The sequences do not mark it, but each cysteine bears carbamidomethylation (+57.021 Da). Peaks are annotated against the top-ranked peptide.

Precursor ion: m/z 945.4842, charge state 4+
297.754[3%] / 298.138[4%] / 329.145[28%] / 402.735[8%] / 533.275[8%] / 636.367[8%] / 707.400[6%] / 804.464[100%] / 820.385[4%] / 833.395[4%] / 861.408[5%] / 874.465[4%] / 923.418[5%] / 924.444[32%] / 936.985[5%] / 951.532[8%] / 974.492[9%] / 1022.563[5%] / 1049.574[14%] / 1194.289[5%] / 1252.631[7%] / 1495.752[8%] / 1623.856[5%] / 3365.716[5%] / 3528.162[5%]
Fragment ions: 636.367 -> y6, 707.400 -> y7 +A, 804.464 -> y8 +P, 402.735 -> y8^2+, 951.532 -> y9 +F, 1022.563 -> y10 +A, 1252.631 -> y12 +DD, 329.145 -> b3 +AQE, 861.408 -> b7, 974.492 -> b8 +I, 936.985 -> b17^2+, 1495.752 -> b13-NH3, 298.138 -> int. PEA, 533.275 -> int. LYQQ
Putative peptide: AQELYQQIKPEALSGTDNAVKELDDAFPAFASAIK [0.90]
Elemental formula: C169H264N42O56
Theoretical neutral mass: 3777.9101 Da
Error: -0.6 ppm
Matched intensity: 71%
Cleavages seen: 10 of 34
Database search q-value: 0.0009
Protein match: Uncharacterized protein (NVIE_001850, A0A060HFK5)
Measured neutral mass: 3777.908 Da
Residues whose order the peaks leave open: A1-E3, L4-Q7, K9-D17, N18-L23, F30-K35

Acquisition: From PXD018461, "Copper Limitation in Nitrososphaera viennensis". The sample is from Nitrososphaera viennensis EN76. The peptides come from proteins digested with trypsin. Spectra from Q Exactive Plus. These are deconvoluted peaks, so an ion of higher charge, the precursor included, can appear at its 1+ m/z.